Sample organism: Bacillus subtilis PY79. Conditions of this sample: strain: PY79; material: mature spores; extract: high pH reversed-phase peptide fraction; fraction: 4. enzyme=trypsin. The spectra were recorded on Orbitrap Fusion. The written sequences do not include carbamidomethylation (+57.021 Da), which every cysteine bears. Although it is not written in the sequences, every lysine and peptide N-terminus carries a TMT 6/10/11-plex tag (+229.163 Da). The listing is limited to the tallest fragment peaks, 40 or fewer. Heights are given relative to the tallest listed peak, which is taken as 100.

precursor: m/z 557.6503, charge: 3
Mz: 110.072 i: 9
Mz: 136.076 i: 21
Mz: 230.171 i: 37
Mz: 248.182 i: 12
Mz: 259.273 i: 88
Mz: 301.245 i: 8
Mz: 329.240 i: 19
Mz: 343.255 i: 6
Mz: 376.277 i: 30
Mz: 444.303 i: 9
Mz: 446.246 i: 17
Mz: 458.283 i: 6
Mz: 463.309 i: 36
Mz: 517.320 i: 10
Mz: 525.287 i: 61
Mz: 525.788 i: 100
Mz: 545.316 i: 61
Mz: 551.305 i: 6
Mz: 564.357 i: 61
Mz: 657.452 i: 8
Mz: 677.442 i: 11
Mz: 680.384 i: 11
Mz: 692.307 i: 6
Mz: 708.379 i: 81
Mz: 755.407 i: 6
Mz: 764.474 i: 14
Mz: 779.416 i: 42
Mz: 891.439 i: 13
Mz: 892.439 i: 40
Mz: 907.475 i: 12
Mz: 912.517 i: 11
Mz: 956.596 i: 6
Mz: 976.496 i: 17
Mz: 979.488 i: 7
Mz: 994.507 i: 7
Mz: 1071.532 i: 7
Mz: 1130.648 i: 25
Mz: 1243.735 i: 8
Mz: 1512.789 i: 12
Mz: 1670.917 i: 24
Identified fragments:
376.277,y1 +K
463.309,y2 +S
564.357,y3 +T
677.442,y4 +L
764.474,y5 +S
446.246,b2 +DT
545.316,b3 +V
708.379,b4 +Y
779.416,b5 +A
907.475,b6 +Q
994.507,b7 +S
976.496,b7-H2O
517.320,a3
680.384,a4
136.076,immonium Y
230.171,tag ion
Possible identities:
  DTVYAQSLTSK (99%)
PTMs: only the fixed ones; Molecular formula: C68[13C]8H125N15[15N]2O24; Calculated monoisotopic mass: 1669.9292 Da; Error: -0.1 ppm; Explained intensity: 48%; Cleavages seen: 9 of 10; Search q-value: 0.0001; Organism: Bacillus subtilis; Observed mass: 1669.929 Da; Residues the ladder does not order: D1-T2